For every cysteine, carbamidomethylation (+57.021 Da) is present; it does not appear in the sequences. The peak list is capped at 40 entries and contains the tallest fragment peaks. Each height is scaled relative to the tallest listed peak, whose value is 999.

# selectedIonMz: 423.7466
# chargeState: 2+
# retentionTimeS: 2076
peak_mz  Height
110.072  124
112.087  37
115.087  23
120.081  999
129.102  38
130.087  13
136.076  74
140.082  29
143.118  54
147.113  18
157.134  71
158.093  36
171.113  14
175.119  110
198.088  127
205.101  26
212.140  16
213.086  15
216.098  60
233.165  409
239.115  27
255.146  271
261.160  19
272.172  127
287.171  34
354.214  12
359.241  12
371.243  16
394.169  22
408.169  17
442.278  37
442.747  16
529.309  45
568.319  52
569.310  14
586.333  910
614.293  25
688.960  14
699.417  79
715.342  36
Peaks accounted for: {"120.081": "imm. F", "586.333": "y6", "233.165": "a2", "255.146": "y2-NH3", "198.088": "int. GSA-H2O", "272.172": "y2", "175.119": "y1", "699.417": "y7", "216.098": "int. GSA", "143.118": "int. IG-CO", "568.319": "y6-H2O", "529.309": "y5", "442.278": "y4", "112.087": "imm. R-NH3", "158.093": "y1-NH3", "261.160": "b2", "371.243": "y3", "171.113": "int. IG", "569.310": "y6-NH3", "354.214": "y3-NH3"}
Match: FIGSAVPR [99%]
PTMs: none; Formula: C39H63N11O10; Precursor error: +3.2 ppm; Matched intensity: 84%; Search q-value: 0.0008; Order not fixed by the main ion series: none

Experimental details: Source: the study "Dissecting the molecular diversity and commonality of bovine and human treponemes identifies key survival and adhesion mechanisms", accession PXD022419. Conditions of this sample: material: cell pellet. Peptides were produced with trypsin as the protease. The instrument was Q Exactive.